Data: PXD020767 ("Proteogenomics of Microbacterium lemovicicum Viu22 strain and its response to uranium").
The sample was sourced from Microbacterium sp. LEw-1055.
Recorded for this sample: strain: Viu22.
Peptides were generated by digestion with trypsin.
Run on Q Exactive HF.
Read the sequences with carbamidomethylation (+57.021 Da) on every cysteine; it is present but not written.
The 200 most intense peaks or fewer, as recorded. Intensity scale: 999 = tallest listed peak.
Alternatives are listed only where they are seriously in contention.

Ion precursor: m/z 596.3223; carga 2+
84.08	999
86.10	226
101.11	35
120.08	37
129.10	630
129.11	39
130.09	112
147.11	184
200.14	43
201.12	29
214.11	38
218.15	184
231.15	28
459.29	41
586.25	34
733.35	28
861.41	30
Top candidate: KFDDQVGAIAK (0.90)
Modified residues: none | Bond coverage: 4 of 10 | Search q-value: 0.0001 | Neutral mass: 1190.630 Da
Marked peaks: imm(K-NH3) (84.08), imm(L/I) (86.10), a1 (101.11), imm(F) (120.08), y1-H2O (129.10), y1-NH3 (130.09), y1 (147.11), y2-H2O (200.14), y2-NH3 (201.12), y2 (218.15), y5 (459.29), b6 (733.35), b8 (861.41)